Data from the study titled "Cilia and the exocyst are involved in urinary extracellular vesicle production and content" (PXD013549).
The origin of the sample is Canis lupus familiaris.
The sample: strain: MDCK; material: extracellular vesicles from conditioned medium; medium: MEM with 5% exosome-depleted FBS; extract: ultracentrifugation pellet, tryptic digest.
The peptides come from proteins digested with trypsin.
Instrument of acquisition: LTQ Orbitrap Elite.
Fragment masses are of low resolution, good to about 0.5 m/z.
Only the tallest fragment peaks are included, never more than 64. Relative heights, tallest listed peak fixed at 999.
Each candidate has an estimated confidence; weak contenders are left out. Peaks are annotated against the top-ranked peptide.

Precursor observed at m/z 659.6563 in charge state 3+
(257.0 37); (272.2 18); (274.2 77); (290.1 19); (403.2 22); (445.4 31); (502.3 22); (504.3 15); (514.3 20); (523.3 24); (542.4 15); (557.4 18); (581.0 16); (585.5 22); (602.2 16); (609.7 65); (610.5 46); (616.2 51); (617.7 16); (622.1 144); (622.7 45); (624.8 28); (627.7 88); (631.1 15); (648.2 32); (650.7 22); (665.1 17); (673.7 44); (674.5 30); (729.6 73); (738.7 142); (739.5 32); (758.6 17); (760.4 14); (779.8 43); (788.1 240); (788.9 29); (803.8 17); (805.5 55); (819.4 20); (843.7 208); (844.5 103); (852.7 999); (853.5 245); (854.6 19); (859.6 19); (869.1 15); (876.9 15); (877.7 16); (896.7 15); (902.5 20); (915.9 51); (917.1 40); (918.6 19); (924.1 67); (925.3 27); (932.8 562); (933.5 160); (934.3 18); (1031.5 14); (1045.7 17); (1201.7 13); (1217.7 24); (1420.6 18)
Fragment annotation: 274.2 (b2) | 403.2 (b3) | 445.4 (y4) | 502.3 (b4) | 523.3 (y9^2) | 609.7 (y11^2) | 622.1 (y16^3) | 738.7 (y13^2) | 788.1 (y14^2) | 843.7 (y15-H2O^2) | 852.7 (y15^2) | 915.9 (b16^2) | 932.8 (y16^2) | 1217.7 (y11)
Proposed peptide: IC[Carbamidomethyl]EVEEGDKEDIDKAVK
How sure: 99%
Lower-ranked matches: none
Modifications: carbamidomethylation on C2
Molecular formula: C82H137N21O33S
Cleavages seen: 8 of 16
Source protein: aldehyde dehydrogenase (NAD(+)) (ALDH1A1, A0A8C0RUB5)
Observed mass: 1975.947 Da
Stretches of unproven order: G7-D8, K9-D13, K14-V16